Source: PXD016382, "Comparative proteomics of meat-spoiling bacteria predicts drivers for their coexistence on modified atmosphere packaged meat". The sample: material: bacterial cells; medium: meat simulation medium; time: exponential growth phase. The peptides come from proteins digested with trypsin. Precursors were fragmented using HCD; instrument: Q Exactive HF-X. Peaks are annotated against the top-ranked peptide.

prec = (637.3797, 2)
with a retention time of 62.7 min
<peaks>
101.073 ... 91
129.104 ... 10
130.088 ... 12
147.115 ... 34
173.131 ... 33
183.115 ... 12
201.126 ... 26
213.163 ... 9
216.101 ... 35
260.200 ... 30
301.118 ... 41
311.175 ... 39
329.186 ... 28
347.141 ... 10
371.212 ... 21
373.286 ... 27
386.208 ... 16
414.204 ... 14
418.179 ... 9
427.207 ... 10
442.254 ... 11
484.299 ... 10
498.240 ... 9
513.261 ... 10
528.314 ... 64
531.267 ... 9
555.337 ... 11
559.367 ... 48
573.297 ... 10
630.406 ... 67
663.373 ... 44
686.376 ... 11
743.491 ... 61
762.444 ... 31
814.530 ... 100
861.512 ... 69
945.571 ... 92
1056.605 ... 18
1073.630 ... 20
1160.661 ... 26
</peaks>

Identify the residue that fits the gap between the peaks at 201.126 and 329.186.
The step is 128.060; glutamine (Q) has residue mass 128.059 and matches it.

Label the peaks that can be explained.
- imm(Q), 101.073
- y1-H2O, 129.104
- y1-NH3, 130.088
- y1, 147.115
- a2, 173.131
- b2-H2O, 183.115
- b2, 201.126
- int. SQ, 216.101
- y2, 260.200
- b3-H2O, 311.175
- b3, 329.186
- int. SQM, 347.141
- int. LAW, 371.212
- y3, 373.286
- int. SQMA, 418.179
- int. ALAW, 442.254
- int. LAWL, 484.299
- b5, 531.267
- y4, 559.367
- y5, 630.406
- y6, 743.491
- y7, 814.530
- y8, 945.571
- y9-NH3, 1056.605
- y9, 1073.630
- y10, 1160.661

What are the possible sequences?
LSQMALAWLLK
P(correct): 99%
Probable second peptide in the scan: DAGGIVVPFLMR (2+), giving b4 301.118, b5 414.204, y5 663.373, y6 762.444, y7 861.512